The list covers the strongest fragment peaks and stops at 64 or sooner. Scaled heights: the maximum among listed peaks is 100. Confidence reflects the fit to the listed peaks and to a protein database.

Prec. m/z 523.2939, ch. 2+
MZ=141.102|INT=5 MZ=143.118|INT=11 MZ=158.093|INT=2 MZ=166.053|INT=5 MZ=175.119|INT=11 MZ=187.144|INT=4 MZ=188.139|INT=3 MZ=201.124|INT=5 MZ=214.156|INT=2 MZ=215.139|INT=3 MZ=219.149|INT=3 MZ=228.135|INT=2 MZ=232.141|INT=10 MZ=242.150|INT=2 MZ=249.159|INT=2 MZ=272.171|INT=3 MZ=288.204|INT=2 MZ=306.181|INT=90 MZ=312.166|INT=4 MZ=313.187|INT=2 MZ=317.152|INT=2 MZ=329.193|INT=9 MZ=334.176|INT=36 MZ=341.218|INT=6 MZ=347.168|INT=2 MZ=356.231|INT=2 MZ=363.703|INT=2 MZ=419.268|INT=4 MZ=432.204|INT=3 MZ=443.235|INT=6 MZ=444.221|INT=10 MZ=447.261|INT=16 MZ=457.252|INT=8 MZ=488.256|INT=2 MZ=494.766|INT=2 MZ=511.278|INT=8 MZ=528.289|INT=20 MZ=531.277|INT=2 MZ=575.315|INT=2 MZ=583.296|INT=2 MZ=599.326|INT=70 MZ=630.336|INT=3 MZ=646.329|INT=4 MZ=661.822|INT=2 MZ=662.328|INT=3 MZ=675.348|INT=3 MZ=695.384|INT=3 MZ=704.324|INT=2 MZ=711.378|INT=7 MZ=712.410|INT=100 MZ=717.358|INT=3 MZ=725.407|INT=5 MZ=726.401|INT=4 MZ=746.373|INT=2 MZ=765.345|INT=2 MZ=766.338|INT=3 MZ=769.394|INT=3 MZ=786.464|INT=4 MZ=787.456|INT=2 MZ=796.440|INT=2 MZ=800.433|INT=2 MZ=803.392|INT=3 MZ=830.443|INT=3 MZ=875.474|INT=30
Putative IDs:
  (+42.01)-KYIAAQGPR, probability 80%
  K(+42.01)YIAAQGPR, probability 15%
These differ only in where the modification sits.
Protein match: Receptor-type tyrosine-protein phosphatase C (PTPRC, P08575) | Protein positions: 721-729 | Species: Homo sapiens | Neutral mass: 1044.573 Da
Fragment annotation for the first candidate: a1 at 143.12, y1-17 at 158.09, y1 at 175.12, y2 at 272.17, a2 at 306.18, y3-17 at 312.17, b2-17 at 317.15, y3 at 329.19, b2 at 334.18, a3 at 419.27, b3 at 447.26, y4 at 457.25, y5 at 528.29, y6 at 599.33, y7-17 at 695.38, y7 at 712.41, y8 at 875.47

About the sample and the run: The biological material was derived from Homo sapiens. Experimental condition: run type: fraction series; strain: Jurkat; material: cell lysate; extract: ubiquitinated peptides (COFRADIC enrichment); method: Q Exactive. The peptides result from digestion with trypsin. Fragmentation by HCD.